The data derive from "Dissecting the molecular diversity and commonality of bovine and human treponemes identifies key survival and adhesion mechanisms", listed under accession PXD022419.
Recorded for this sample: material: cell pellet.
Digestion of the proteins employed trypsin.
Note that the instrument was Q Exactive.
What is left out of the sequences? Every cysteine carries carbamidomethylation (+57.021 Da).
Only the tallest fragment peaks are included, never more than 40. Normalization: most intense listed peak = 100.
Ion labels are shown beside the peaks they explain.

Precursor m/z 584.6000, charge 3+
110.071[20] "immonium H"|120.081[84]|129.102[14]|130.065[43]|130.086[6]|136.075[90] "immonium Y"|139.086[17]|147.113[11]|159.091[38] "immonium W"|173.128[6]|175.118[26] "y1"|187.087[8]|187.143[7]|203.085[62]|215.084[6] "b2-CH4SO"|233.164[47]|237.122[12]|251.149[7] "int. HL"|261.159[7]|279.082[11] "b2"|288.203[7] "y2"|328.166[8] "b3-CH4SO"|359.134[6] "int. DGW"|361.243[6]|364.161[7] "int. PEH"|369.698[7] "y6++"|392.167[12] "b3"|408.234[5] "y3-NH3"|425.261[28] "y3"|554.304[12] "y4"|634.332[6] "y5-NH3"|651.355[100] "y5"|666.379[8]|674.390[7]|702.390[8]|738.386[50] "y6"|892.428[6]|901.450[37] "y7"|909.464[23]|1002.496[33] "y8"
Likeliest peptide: M[Oxidation]MIDGWTYSPEHLR (65%); MM[Oxidation]IDGWTYSPEHLR (30%)
Source protein: Phosphoribosyltransferase domain-containing protein (HMPREF9195_02090, A0AA87TE91)
Residues: 79-92
Neutral mass: 1750.778 Da